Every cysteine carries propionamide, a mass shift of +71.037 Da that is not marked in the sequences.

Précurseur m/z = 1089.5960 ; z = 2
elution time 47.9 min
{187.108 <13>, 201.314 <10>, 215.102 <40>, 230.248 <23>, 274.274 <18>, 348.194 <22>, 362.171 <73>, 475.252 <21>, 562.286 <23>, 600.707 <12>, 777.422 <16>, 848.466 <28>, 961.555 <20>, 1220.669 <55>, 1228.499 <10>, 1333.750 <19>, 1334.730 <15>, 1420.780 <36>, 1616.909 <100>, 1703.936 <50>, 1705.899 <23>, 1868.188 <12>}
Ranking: {"DVFISPVSISTALAMLSLGTR": 0.99}
Mods: none
Formula: C97H164N24O30S
Intensity explained: 81%
Cleavages seen: 10 of 20
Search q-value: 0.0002
Residues whose order the peaks leave open: D1-V2, P6-V7, S10-A12, M15-R21
Explained peaks: 187.108: a2, 215.102: b2, 348.194: int FIS, 362.171: b3, 475.252: b4, 562.286: b5, 777.422: y7, 848.466: y8, 961.555: y9, 1220.669: y12, 1333.750: y13, 1420.780: y14, 1616.909: y16, 1703.936: y17

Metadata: Proteins were subjected to digestion with trypsin. Spectra were acquired by HCD fragmentation; the instrument was Orbitrap Exploris 240.